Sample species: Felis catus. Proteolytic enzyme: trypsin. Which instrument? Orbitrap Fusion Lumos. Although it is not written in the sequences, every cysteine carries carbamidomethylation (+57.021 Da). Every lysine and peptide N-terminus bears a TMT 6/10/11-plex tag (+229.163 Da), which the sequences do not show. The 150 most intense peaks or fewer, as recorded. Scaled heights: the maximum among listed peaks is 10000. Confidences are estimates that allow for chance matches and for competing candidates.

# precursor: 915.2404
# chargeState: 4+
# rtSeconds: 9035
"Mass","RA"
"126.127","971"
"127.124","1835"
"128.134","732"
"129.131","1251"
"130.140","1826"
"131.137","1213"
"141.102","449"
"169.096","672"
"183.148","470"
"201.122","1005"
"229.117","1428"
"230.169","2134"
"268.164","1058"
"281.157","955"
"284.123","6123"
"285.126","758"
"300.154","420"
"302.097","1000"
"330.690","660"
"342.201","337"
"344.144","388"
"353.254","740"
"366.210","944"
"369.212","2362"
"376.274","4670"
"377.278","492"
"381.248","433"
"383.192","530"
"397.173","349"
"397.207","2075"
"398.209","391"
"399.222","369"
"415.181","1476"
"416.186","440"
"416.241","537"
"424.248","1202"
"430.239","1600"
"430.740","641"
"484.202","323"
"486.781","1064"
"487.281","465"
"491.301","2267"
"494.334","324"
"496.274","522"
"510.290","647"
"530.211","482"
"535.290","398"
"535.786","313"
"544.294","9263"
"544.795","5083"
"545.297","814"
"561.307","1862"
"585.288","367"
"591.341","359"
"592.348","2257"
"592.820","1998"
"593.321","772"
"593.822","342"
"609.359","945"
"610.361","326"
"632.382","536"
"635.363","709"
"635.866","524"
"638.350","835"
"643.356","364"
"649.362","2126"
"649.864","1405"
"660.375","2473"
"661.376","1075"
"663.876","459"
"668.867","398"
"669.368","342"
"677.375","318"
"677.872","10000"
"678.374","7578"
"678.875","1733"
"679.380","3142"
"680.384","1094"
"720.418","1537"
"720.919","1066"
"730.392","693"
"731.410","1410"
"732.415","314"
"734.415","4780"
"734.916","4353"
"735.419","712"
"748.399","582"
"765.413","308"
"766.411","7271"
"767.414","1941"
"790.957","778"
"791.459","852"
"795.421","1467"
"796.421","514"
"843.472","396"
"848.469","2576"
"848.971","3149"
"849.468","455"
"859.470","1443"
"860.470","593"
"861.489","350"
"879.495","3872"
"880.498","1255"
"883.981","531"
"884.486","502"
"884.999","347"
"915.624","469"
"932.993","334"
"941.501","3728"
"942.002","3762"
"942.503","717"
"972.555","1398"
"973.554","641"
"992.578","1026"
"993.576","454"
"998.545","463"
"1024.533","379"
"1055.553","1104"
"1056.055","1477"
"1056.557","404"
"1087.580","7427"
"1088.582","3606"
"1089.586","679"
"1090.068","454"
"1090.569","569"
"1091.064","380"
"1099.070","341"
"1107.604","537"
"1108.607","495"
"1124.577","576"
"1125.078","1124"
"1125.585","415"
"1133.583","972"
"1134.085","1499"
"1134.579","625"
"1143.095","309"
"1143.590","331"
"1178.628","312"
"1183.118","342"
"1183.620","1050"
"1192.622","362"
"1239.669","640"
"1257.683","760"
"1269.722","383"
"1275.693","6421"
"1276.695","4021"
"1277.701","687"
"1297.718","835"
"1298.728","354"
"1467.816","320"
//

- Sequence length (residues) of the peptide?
  31 residues in total.

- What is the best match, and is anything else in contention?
  GHHVAQLDPLGILDADLDSSVPADIISSTDK
P(correct): 99%
Also possible: none in contention

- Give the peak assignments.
  376.274 (y_1) | 491.301 (y_2) | 592.348 (y_3) | 766.411 (y_5) | 879.495 (y_6) | 992.578 (y_7) | 1107.604 (y_8) | 1275.693 (y_10) | 638.350 (y_10^2+) | 1124.577 (y_30^3+) | 424.248 (b_2) | 561.307 (b_3) | 281.157 (b_3^2+) | 660.375 (b_4) | 330.690 (b_4^2+) | 731.410 (b_5) | 366.210 (b_5^2+) | 859.470 (b_6) | 430.239 (b_6^2+) | 972.555 (b_7) | 486.781 (b_7^2+) | 1087.580 (b_8) | 544.294 (b_8^2+) | 592.820 (b_9^2+) | 1297.718 (b_10) | 649.362 (b_10^2+) | 677.872 (b_11^2+) | 1467.816 (b_12) | 734.415 (b_12^2+) | 790.957 (b_13^2+) | 848.469 (b_14^2+) | 883.981 (b_15^2+) | 941.501 (b_16^2+) | 1055.553 (b_18^2+) | 1099.070 (b_19^2+) | 748.399 (y_5-18) | 861.489 (y_6-18) | 1257.683 (y_10-18) | 535.290 (b_8-18^2+) | 668.867 (b_11-18^2+) | 932.993 (b_16-17^2+) | 1090.068 (b_19-18^2+) | 1133.583 (b_20-18^2+) | 1134.085 (b_20-17^2+) | 1183.118 (b_21-18^2+) | 632.382 (a_4) | 1269.722 (a_10) | 141.102 (int. PA-28) | 169.096 (int. PA) | 201.122 (int. IS) | 229.117 (int. LD) | 268.164 (int. PLG) | 284.123 (int. PAD) | 300.154 (int. LDA) | 302.097 (int. DAD) | 342.201 (int. ILD) | 344.144 (int. DLD) | 381.248 (int. PLGI) | 383.192 (int. DPLG) | 397.207 (int. PADI) | 399.222 (int. GILD) | 415.181 (int. LDAD) | 494.334 (int. PLGIL) | 510.290 (int. PADII) | 609.359 (int. PLGILD) | 230.169 (intact tag) | 126.127 (reporter ion) | 127.124 (reporter ion) | 128.134 (reporter ion) | 129.131 (reporter ion) | 130.140 (reporter ion) | 131.137 (reporter ion) | 285.126 (int. PAD M+1) | 377.278 (y_1 M+1) | 398.209 (int. PADI M+1) | 416.186 (int. LDAD M+1) | 430.740 (b_6^2+ M+1) | 487.281 (b_7^2+ M+1) | 544.795 (b_8^2+ M+1) | 545.297 (b_8^2+ M+2) | 593.321 (b_9^2+ M+1) | 593.822 (b_9^2+ M+2) | 610.361 (int. PLGILD M+1) | 649.864 (b_10^2+ M+1) | 661.376 (b_4 M+1) | 669.368 (b_11-18^2+ M+1) | 678.374 (b_11^2+ M+1) | 678.875 (b_11^2+ M+2) | 732.415 (b_5 M+1) | 734.916 (b_12^2+ M+1) | 735.419 (b_12^2+ M+2) | 767.414 (y_5 M+1) | 791.459 (b_13^2+ M+1) | 848.971 (b_14^2+ M+1) | 849.468 (b_14^2+ M+2) | 860.470 (b_6 M+1) | 880.498 (y_6 M+1) | 884.486 (b_15^2+ M+1) | 942.002 (b_16^2+ M+1) | 942.503 (b_16^2+ M+2) | 973.554 (b_7 M+1) | 993.576 (y_7 M+1) | 1056.055 (b_18^2+ M+1) | 1056.557 (b_18^2+ M+2) | 1088.582 (b_8 M+1) | 1089.586 (b_8 M+2) | 1090.569 (b_19-18^2+ M+1) | 1091.064 (b_19-18^2+ M+2) | 1108.607 (y_8 M+1) | 1134.579 (b_20-17^2+ M+1) | 1276.695 (y_10 M+1) | 1277.701 (y_10 M+2) | 1298.728 (b_10 M+1)

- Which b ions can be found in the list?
  b2, b3, b4, b5, b6, b7, b8, b9, b10, b11, b12, b13, b14, b15, b16, b18 and b19.

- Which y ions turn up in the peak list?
  y1, y2, y3, y5, y6, y7, y8, y10 and y30.